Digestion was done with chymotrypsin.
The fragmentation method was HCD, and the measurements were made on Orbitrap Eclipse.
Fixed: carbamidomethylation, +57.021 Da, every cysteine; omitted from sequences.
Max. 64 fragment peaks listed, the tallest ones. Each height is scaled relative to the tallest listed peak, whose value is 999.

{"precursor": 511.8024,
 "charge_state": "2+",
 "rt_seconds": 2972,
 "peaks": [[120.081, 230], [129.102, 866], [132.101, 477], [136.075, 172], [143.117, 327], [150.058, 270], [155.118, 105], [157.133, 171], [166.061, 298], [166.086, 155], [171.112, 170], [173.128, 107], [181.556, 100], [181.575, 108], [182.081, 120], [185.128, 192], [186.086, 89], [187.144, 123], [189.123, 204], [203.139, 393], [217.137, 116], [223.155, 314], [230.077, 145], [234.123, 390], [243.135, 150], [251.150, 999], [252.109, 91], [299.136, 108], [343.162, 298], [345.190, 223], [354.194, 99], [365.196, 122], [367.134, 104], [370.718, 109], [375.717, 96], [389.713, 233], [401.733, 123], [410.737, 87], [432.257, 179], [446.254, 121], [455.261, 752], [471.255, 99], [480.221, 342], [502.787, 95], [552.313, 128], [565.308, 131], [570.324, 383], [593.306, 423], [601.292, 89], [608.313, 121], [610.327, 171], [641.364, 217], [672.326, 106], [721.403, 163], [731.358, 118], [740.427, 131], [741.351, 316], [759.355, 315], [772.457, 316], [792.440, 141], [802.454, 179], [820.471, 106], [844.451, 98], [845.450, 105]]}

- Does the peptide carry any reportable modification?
  No modification to report.

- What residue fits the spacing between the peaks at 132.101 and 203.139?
  The match is alanine (A): gap 71.038, residue mass 71.037.

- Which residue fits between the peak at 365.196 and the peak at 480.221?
  It works out to 115.025, which fits aspartate (D) (residue mass 115.027).

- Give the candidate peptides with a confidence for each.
  LHNDLKVAL
Estimated probability: 99%

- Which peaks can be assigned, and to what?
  {"y1": 132.101, "y2": 203.139, "y7": 772.457, "y8^2+": 455.261, "b2": 251.150, "b3": 365.196, "b4": 480.221, "b5": 593.306, "b6": 721.403, "b7": 820.471, "b7^2+": 410.737, "b8^2+": 446.254, "y2-H2O": 185.128, "b7-H2O": 802.454, "b7-H2O^2+": 401.733, "a2": 223.155, "a5": 565.308, "int(NDL)": 343.162, "int(HND)": 367.134, "int(NDLK)": 471.255}

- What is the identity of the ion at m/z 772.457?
  The annotation at m/z 772.457 is y7, which stands for the last 7 residues (NDLKVAL), charge 1+.

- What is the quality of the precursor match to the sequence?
  Taking 511.8033 as the calculated m/z, the error equals -1.7 ppm.

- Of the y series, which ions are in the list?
  y1, y2, y7 and y8.